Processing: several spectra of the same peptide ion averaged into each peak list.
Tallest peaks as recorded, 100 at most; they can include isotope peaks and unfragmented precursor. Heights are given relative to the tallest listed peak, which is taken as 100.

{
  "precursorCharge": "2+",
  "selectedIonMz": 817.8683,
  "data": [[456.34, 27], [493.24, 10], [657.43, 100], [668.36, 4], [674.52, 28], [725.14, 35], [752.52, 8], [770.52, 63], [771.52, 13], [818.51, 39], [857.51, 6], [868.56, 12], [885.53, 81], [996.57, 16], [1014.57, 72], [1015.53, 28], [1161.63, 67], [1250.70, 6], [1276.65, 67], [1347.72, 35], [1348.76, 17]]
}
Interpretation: DATADFEDIGHSASAK
Confidence: 99%
Modifications: none
Chemical formula: C68H103N19O28
Monoisotopic mass: 1633.7220 Da
Matched intensity: 91%
Backbone bonds with an ion: 8 of 15
Order not fixed by the main ion series: D1-A2, G10-K16
Annotation: y7+ at 657.43, y9+ at 885.53, y10+ at 1014.57, y11+ at 1161.63, y12+ at 1276.65, y8+ at 770.52, y13+ at 1347.72, y14++ at 725.14, y13++ at 674.52, y10+ M+1 at 1015.53, b5-H2O+ at 456.34, y13+ M+1 at 1348.76, y10-H2O+ at 996.57, y8+ M+1 at 771.52, y9-NH3+ at 868.56, y8-H2O+ at 752.52

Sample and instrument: In terms of species, the sample is from Zea mays. Fragmentation technique: HCD. Fragment masses are of low resolution, good to about 0.5 m/z.